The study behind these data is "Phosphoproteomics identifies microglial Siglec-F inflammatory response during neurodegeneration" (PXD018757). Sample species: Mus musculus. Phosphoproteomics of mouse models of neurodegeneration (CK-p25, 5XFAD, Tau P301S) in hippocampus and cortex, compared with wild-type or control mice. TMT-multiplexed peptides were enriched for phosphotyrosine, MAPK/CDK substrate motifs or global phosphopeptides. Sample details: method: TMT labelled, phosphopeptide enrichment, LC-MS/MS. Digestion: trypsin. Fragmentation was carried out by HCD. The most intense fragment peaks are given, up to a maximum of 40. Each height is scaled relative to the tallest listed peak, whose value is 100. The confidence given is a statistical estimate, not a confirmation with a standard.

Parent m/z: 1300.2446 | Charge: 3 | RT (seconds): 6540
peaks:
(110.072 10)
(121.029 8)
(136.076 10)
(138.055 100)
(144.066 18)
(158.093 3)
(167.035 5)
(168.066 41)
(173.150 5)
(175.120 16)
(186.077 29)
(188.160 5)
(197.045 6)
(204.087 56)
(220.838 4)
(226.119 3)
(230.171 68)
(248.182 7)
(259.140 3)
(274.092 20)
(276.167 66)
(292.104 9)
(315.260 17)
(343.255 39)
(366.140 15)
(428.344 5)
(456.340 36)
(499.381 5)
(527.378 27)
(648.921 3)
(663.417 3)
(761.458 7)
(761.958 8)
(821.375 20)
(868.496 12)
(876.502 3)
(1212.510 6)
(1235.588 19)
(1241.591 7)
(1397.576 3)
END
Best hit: (tmt)-LLAPEDVK(tmt)QS(ph)PDEFC(cam)HS(ph)DFEDASQGSDTR
Reliability: 90%
Formula: C153[13C]8H248N40[15N]2O64P2S
Monoisotopic mass: 3897.6848 Da
Mass error: +7.0 ppm
Cleavages seen: 8 of 28
Taxon: Mus musculus
Observed mass: 3897.712 Da
Order not shown by the fragments: P4-D6, V7-D18, F19-D21, A22-D27
Ions assigned: 230.17: intact tag, 276.17: y2+, 343.26: b1+, 456.34: b2+, 527.38: b3+, 821.38: y8+, 315.26: a1+, 175.12: y1+, 868.50: b6+, 110.07: immonium H, 761.96: b10-H3PO4++ iso1, 761.46: b10-H3PO4++, 1212.51: y11+, 499.38: a3+, 428.34: a2+, 259.14: y2-NH3+, 158.09: y1-NH3+